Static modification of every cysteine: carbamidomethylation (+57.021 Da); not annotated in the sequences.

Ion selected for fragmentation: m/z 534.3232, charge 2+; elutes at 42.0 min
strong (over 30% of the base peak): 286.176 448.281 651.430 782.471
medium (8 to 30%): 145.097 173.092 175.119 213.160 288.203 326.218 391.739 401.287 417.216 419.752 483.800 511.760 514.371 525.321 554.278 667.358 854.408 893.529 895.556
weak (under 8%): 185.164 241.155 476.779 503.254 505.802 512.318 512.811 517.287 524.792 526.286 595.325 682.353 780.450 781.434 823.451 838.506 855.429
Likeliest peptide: TALMHLLLR (confidence 99%)
Modifications: none
Elemental formula: C48H86N14O11S
Intensity explained: 79%
Backbone bonds with an ion: 8 of 8
Neutral mass: 1066.632 Da
Identified fragments: y7^2 (448.281) | y5 (651.430) | y6 (782.471) | b3 (286.176) | b2 (173.092) | y4 (514.371) | precursor-H2O^2 (525.321) | y7 (895.556) | y8^2 (483.800) | y6^2 (391.739) | y5^2 (326.218) | y3 (401.287) | b5 (554.278) | y1 (175.119) | b6 (667.358) | y2 (288.203) | a2 (145.097) | b8 (893.529) | b4 (417.216) | b7 (780.450)

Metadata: Recorded for this sample: run type: standard. The method of fragmentation was HCD. The sample consists of synthetic peptides.